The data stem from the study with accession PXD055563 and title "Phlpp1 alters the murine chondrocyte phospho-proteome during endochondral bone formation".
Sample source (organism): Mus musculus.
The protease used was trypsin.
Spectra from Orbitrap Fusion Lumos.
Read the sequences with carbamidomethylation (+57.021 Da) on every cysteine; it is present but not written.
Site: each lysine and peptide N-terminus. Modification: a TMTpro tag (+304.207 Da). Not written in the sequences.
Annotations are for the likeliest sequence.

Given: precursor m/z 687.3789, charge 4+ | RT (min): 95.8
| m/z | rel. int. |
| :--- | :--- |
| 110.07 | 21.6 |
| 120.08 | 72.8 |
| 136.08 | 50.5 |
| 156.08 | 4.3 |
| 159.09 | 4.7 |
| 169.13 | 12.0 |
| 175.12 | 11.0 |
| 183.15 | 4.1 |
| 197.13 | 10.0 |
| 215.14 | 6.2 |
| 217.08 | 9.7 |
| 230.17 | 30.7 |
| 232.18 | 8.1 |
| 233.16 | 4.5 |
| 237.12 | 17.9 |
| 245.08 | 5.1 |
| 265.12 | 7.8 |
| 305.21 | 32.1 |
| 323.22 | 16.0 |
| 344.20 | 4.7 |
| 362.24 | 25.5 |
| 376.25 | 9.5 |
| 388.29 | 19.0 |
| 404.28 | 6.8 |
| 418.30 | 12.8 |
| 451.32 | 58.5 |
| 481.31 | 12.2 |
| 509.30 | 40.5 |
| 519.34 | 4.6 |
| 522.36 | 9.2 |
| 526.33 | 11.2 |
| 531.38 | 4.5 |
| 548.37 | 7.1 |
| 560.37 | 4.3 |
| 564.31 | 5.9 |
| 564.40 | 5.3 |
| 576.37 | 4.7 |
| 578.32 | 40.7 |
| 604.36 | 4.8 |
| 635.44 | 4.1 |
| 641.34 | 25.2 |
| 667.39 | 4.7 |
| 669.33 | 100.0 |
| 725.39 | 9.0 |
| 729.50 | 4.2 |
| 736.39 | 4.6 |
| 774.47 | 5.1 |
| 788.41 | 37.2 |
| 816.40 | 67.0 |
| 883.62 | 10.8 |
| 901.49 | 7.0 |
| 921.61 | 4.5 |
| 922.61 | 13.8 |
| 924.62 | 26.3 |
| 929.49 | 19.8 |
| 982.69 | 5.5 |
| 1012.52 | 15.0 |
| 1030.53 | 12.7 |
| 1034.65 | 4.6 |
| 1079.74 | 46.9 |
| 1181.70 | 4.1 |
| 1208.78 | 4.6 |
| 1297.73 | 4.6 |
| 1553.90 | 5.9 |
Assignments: 451.32 is y1, 883.62 is y2, 982.69 is y3, 1079.74 is y4, 1208.78 is y5, 1553.90 is y8, 362.24 is b1, 509.30 is b2, 669.33 is b3, 816.40 is b4, 929.49 is b5, 1030.53 is b6, 1012.52 is b6-H2O, 481.31 is a2, 641.34 is a3, 788.41 is a4, 901.49 is a5, 169.13 is internal PV-CO, 197.13 is internal PV, 215.14 is internal IT, 217.08 is internal TD, 237.12 is internal TY-CO, 245.08 is internal DE, 265.12 is internal TY, 120.08 is F immonium, 136.08 is Y immonium, 305.21 is cleaved tag
Sequence: GFCFITYTDEEPVKK - secure
PTMs: only the fixed ones; Molecular formula: C108[13C]21H199N21[15N]6O35S; Calculated monoisotopic mass: 2745.4869 Da; Bonds covered: 12 of 14; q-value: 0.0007; Species: Mus musculus